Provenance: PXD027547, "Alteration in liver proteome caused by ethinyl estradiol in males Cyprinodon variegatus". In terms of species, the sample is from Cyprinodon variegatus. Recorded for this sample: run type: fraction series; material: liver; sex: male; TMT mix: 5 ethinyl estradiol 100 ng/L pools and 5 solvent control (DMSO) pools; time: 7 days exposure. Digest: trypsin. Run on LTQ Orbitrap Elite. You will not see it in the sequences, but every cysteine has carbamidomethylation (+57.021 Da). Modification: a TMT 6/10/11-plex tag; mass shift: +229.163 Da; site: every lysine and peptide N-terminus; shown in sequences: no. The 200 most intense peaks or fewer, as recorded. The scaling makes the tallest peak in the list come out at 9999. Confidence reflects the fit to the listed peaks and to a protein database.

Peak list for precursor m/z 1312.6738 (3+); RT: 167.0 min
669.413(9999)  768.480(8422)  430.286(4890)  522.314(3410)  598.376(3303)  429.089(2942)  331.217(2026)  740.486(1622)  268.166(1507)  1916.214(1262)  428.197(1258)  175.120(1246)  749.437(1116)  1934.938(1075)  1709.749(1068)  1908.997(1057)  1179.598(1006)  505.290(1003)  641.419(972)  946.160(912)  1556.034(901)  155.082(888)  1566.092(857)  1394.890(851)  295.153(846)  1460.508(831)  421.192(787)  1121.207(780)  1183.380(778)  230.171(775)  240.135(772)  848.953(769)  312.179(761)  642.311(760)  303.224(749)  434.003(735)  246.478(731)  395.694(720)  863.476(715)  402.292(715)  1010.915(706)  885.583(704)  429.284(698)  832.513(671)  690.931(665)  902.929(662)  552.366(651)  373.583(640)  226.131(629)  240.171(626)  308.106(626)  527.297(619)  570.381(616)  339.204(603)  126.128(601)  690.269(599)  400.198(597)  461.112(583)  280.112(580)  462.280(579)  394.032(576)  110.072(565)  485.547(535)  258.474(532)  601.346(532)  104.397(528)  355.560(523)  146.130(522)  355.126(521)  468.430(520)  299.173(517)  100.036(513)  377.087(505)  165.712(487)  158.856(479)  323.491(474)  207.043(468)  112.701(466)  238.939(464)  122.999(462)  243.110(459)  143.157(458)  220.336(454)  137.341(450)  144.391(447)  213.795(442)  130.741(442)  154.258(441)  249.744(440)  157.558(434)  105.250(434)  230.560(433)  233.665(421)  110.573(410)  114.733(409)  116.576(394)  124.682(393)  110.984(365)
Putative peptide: TVPAAVPGICFLSGGQSEEEASLNLNAMNQVPLHR
Estimated probability: 0.90
PTMs: only the fixed ones
Mass error: +3.1 ppm
Intensity explained: 55%
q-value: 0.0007
Neutral mass: 3935.000 Da
Stretches of unproven order: P3-A4, P7-L25, N26-M28, Q30-V31, P32-L33
Fragment assignments: 110.07 (Imm-H) | 126.13 (reporter ion) | 155.08 (int(PG)) | 175.12 (y1) | 230.17 (whole tag) | 240.14 (int(PAA)) | 243.11 (int(NQ)) | 268.17 (int(VPA)) | 280.11 (int(CF-CO)) | 295.15 (y2-NH3) | 299.17 (int(LNA)) | 303.22 (a1) | 308.11 (int(CF)) | 312.18 (y2) | 331.22 (b1) | 339.20 (int(VPAA)) | 402.29 (a2) | 421.19 (int(ICF)) | 428.20 (int(PGIC)) | 430.29 (b2) | 505.29 (y4-NH3) | 522.31 (y4) | 570.38 (a4) | 598.38 (b4) | 641.42 (a5) | 669.41 (b5) | 740.49 (a6) | 749.44 (y6) | 768.48 (b6) | 863.48 (y7) | 1179.60 (y10)